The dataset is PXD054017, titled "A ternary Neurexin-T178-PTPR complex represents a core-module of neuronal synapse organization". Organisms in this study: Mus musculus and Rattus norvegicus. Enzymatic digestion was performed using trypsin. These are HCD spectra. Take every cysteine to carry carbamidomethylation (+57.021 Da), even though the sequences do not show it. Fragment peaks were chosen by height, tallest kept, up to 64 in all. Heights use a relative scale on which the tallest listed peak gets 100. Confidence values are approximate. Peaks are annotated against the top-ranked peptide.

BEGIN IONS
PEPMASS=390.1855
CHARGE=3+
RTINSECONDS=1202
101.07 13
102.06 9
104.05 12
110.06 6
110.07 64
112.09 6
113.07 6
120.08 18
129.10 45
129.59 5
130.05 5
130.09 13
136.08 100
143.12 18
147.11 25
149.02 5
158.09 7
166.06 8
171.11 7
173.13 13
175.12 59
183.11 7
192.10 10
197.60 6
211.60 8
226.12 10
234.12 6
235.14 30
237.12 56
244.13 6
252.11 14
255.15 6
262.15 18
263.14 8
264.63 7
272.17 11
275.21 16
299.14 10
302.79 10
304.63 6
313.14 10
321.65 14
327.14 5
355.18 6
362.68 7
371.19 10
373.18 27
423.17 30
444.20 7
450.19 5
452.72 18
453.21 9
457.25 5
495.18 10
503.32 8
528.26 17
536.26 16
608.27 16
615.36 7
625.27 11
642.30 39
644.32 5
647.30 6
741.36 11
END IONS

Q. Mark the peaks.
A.
- y(1), 175.12
- y(2), 262.15
- y(4), 528.26
- y(4)++, 264.63
- y(5), 642.30
- y(5)++, 321.65
- y(6), 741.36
- y(6)++, 371.19
- y(7)++, 452.72
- y(1)-NH3, 158.09
- y(3)-H2O, 373.18
- y(5)-NH3, 625.27
- y(5)-NH3++, 313.14
- y(6)-NH3++, 362.68
- y(7)-NH3++, 444.20
- a(2), 237.12
- int(YV-CO), 235.14
- int(NH), 252.11
- int(YV), 263.14
- int(YY-CO), 299.14
- int(YY), 327.14
- imm(E), 102.06
- imm(H), 110.07
- imm(R-NH3), 112.09
- imm(Y), 136.08

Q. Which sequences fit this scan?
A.
1. TYYVNHESR [99%]